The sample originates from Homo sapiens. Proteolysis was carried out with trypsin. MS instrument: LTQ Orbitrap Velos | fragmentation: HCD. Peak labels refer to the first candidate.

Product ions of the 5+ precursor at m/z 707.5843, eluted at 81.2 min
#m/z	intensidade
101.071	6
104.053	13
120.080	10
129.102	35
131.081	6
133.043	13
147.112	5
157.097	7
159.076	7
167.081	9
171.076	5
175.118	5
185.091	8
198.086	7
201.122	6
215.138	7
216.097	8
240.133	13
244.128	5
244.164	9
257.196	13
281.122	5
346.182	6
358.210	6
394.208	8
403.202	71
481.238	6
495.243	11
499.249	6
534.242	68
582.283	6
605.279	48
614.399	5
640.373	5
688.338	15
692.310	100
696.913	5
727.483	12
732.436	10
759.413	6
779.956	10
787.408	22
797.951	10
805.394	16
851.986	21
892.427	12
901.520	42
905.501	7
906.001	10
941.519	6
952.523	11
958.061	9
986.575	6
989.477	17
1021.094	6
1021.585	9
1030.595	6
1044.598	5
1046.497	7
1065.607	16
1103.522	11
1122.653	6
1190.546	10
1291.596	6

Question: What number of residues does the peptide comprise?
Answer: The peptide has 36 residues.

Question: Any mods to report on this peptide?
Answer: None to report.

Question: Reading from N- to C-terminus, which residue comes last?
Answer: Arginine, i.e. R.

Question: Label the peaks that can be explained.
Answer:
175.118,y1 +R
346.182,y3 +NG
403.202,y4 +G
534.242,y5 +M
605.279,y6 +A
692.310,y7 +S
805.394,y8 +L
892.427,y9 +S
989.477,y10 +P
495.243,y10++
1046.497,y11 +G
1103.522,y12 +G
1190.546,y13 +S
1291.596,y14 +T
257.196,b2 +KK
129.102,b2++
614.399,b5 +PLF
727.483,b6 +I
1044.598,b9 +TTD
779.956,b14++
851.986,b16++ +SG
901.520,b17++ +V
958.061,b18++ +L
986.575,b19++ +G
1065.607,b21++ +SA
131.081,int(SA-CO)
157.097,int(GV)
159.076,int(SA)
167.081,int(PS-H2O)
185.091,int(PS)
198.086,int(GSA-H2O)
201.122,int(SL)
215.138,int(IT)
216.097,int(GSA)
244.128,int(VSG)
358.210,int(PLF)
104.053,M immonium
120.080,F immonium

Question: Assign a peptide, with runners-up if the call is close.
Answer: KKPLFITTDSSKLVSGVLGSALTSGGPSLSAMGNGR [99%]

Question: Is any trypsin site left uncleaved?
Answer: Total missed: 2 (after K1 and K12).

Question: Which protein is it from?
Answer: Lysine-specific demethylase 3B (KDM3B, Q7LBC6), residues 689 to 724.

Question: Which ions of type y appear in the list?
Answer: y1, y3, y4, y5, y6, y7, y8, y9, y10, y11, y12, y13 and y14.